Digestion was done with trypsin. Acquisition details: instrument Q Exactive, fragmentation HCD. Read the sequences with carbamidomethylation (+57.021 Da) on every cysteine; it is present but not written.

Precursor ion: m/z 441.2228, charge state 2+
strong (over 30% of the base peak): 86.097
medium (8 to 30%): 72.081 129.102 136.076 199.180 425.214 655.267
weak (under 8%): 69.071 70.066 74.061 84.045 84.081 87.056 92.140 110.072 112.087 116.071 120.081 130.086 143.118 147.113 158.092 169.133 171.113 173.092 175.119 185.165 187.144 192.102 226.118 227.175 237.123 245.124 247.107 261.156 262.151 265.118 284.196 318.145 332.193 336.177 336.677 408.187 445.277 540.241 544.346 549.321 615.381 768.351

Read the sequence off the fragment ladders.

The precursor at m/z 441.2228 with charge 2+ has a neutral mass of 880.431 Da.

The y ions, taken from the C-terminus, build up from water plus a proton (19.018):
y1 175.119: +156.101 = R
y2 262.151: +87.032 = S
y3 425.214: +163.063 = Y
y4 540.241: +115.027 = D
y5 655.267: +115.026 = D
y6 768.351: +113.084 = L/I
From: last y ion; to: whole peptide (MH+); difference: 113.09 = L/I

Matched peptide: IIDDYSR. Calculated mass: 880.429 Da. Caveat: nothing in these steps tells L from I.

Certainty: secure
Labelled peaks: L/I immonium (86.097) | a_2 (199.180) | Y immonium (136.076) | y_5 (655.267) | y_3 (425.214) | y_1 (175.119) | y_4 (540.241) | y_6 (768.351) | b_2 (227.175) | y_2-NH3 (245.124) | R-NH3 immonium (112.087) | y_1-NH3 (158.092) | y_3-NH3 (408.187) | y_2 (262.151)